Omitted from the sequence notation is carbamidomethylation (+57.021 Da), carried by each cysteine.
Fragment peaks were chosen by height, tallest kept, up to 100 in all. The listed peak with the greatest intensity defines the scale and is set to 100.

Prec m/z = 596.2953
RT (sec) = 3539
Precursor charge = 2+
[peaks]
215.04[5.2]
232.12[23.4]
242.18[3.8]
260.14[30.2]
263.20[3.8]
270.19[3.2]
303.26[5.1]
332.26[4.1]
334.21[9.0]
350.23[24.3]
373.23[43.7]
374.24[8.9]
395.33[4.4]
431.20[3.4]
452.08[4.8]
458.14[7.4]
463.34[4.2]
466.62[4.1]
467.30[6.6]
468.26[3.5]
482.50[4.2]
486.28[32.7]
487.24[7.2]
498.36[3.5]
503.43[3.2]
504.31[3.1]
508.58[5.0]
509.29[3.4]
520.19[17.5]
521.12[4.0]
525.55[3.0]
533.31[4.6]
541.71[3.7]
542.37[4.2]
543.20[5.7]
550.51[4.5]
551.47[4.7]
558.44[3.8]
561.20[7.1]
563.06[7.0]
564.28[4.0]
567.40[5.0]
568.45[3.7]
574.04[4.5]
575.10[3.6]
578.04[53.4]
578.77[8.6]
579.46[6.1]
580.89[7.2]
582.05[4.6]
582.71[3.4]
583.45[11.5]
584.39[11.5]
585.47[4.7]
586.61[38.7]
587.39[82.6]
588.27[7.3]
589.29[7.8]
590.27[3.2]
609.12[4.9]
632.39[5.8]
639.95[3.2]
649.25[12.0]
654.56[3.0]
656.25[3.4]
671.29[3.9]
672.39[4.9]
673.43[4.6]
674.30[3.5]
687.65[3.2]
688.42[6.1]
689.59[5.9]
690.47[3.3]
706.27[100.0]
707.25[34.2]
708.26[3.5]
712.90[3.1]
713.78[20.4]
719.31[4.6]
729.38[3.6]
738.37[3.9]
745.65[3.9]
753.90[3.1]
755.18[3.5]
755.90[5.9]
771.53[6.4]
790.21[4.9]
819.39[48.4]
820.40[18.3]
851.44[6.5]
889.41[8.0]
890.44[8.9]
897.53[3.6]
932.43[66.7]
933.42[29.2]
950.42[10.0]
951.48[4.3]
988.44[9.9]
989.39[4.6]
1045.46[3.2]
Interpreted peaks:
303.26	y(3) +VGK
463.34	y(4) +C
520.19	y(5) +G
649.25	y(6) +E
706.27	y(7) +G
819.39	y(8) +L
932.43	y(9) +L
260.14	b(2) +CV
373.23	b(3) +L
486.28	b(4) +L
543.20	b(5) +G
672.39	b(6) +E
729.38	b(7) +G
889.41	b(8) +C
988.44	b(9) +V
1045.46	b(10) +G
242.18	b(2)-H2O
232.12	a(2)
587.39	parent-H2O(2+)
374.24	b(3) 13C
487.24	b(4) 13C
521.12	y(5) 13C
707.25	y(7) 13C
820.40	y(8) 13C
933.42	y(9) 13C
989.39	b(9) 13C
Interpretation: CVLLGEGCVGK
P(correct): 0.99
Mods: only the fixed ones
Precursor error: -2.3 ppm
Matched intensity: 56%
Source protein: Ras-related protein Rab-21 (CGI_10008385, K1PDE3)
Taxon: Magallana gigas
Neutral mass: 1190.576 Da
Order not fixed by the main ion series: C1-V2

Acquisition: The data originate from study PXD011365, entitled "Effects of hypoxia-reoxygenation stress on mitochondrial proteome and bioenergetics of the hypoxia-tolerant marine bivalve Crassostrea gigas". Organism of origin: Magallana gigas. Sample details: material: gill mitochondria; extract: phosphoprotein-enriched mitochondrial proteins. The digest was prepared with trypsin. Note that fragmentation was by CID. Fragments were measured at unit resolution, so match them within 0.5 m/z.